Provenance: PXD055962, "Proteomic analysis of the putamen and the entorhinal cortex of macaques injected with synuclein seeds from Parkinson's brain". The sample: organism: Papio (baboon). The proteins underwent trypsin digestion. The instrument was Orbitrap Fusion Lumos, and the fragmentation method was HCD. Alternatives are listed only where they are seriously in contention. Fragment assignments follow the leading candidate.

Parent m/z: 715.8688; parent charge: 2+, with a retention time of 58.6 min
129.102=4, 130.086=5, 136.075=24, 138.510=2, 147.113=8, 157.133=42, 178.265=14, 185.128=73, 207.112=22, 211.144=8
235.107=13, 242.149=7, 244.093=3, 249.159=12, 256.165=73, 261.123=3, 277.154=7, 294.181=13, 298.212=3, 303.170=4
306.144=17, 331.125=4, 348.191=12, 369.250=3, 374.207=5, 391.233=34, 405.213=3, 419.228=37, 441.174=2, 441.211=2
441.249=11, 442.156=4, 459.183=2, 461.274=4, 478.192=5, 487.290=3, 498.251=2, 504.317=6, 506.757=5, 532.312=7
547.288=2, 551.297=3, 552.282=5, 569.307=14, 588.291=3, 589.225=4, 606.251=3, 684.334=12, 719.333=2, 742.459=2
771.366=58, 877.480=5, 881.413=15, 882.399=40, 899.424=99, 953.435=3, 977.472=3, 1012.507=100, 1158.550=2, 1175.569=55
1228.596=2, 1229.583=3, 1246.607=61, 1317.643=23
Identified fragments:
m/z 129.102: y(1)-18
m/z 130.086: y(1)-17
m/z 136.075: imm. Y
m/z 147.113: y(1)
m/z 157.133: a(2)
m/z 185.128: b(2)
m/z 207.112: internal AY-28
m/z 235.107: internal AY
m/z 242.149: internal IQ
m/z 244.093: internal DQ
m/z 256.165: b(3)
m/z 277.154: y(2)-17
m/z 294.181: y(2)
m/z 306.144: internal AAY
m/z 331.125: internal QSD
m/z 348.191: internal AYI
m/z 391.233: a(4)
m/z 405.213: internal YIQ
m/z 419.228: b(4)
m/z 441.211: y(7)-18^2+
m/z 441.249: y(3)
m/z 459.183: internal QSDQ
m/z 478.192: internal SDQF
m/z 504.317: a(5)
m/z 506.757: y(8)^2+
m/z 532.312: b(5)
m/z 551.297: y(4)-18
m/z 552.282: y(4)-17
m/z 569.307: y(4)
m/z 588.291: y(9)^2+
m/z 684.334: y(5)
m/z 771.366: y(6)
m/z 881.413: y(7)-18
m/z 882.399: y(7)-17
m/z 899.424: y(7)
m/z 1012.507: y(8)
m/z 1158.550: y(9)-17
m/z 1175.569: y(9)
m/z 1228.596: y(10)-18
m/z 1229.583: y(10)-17
m/z 1246.607: y(10)
m/z 1317.643: y(11)
Candidate peptides: {"IAAYIQSDQFFK": "confident"}
Matched intensity: 91% | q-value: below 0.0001 | Observed mass: 1429.723 Da | Order not shown by the fragments: none